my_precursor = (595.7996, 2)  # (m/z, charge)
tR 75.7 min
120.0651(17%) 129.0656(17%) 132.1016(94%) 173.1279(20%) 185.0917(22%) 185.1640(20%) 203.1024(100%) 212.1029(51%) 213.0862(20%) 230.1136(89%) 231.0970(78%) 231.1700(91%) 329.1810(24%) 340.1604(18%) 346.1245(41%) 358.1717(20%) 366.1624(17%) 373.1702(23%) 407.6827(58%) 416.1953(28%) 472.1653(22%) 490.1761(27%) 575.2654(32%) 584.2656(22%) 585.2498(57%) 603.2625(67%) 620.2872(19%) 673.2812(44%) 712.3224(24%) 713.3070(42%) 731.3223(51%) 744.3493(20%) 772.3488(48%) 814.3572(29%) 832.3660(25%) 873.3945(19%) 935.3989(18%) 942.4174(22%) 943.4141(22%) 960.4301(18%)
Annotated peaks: 203.10 -> a2 | 132.10 -> y1 | 231.17 -> y2 | 230.11 -> int QT | 231.10 -> b2 | 603.26 -> b6 | 585.25 -> b6-H2O | 212.10 -> int QT-H2O | 731.32 -> b7 | 713.31 -> b7-H2O | 346.12 -> b3 | 575.27 -> a6 | 814.36 -> b8-H2O | 490.18 -> b5 | 832.37 -> b8 | 329.18 -> int TQV | 373.17 -> int DSGL | 943.41 -> b9-H2O isotope | 472.17 -> b5-H2O | 942.42 -> b9-H2O | 358.17 -> int QTQ | 213.09 -> b2-H2O | 960.43 -> b9 | 340.16 -> int QTQ-H2O
Candidate: TEDSGLQTQVI
Probability correct: 99%
Not ruled out: none found
Formula: C49H83N13O21
Calculated mass: 1189.5826 Da
Share of listed intensity explained: 72%
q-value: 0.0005
Protein: Talin-1 (TLN1, Q9Y490)
Protein positions: 693-703
Measured neutral mass: 1189.585 Da

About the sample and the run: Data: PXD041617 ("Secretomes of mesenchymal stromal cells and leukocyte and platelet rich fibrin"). The sample was taken from Homo sapiens. The digest was prepared with trypsin. Acquisition details: instrument LTQ Orbitrap Elite, fragmentation HCD.